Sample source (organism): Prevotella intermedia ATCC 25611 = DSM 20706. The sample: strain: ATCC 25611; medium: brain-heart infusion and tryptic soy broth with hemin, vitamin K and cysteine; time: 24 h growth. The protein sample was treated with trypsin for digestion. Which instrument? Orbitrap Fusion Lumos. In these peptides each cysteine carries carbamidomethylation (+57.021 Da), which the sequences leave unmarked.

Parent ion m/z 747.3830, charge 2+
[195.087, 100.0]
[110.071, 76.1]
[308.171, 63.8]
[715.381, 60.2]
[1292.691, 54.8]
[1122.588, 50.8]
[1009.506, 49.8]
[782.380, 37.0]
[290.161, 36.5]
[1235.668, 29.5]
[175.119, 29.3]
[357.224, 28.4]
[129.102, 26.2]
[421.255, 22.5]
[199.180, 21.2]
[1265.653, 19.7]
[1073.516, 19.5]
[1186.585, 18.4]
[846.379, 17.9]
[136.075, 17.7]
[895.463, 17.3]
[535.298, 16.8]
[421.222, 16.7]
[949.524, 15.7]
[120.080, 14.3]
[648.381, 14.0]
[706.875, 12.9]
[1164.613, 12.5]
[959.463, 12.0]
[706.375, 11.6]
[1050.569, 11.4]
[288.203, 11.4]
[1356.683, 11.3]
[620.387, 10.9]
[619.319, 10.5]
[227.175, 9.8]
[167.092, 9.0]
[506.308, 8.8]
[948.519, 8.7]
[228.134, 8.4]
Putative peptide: HGIINLYFDVM[Oxidation]R
P(correct): 99%
Alternatives: n/a
Mods: oxidation on M11; Elemental formula: C68H104N18O18S; Explained intensity: 85%; Bond coverage: 7 of 11; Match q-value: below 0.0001; Measured neutral mass: 1492.751 Da
Fragment assignments:
- b2, 195.087
- imm(H), 110.071
- b3, 308.171
- p-CH4SO++, 715.381
- y11-CH4SO, 1292.691
- y9-CH4SO, 1122.588
- y8-CH4SO, 1009.506
- y6-CH4SO, 782.380
- b3-H2O, 290.161
- y10-CH4SO, 1235.668
- y1, 175.119
- y3-CH4SO, 357.224
- b4, 421.255
- internal II-CO, 199.180
- y8, 1073.516
- y9, 1186.585
- y6, 846.379
- imm(Y), 136.075
- y7-CH4SO, 895.463
- b5, 535.298
- y3, 421.222
- imm(F), 120.080
- b6, 648.381
- y7, 959.463
- a6, 620.387
- y5-CH4SO, 619.319
- internal II, 227.175
- a2, 167.092
- internal IN, 228.134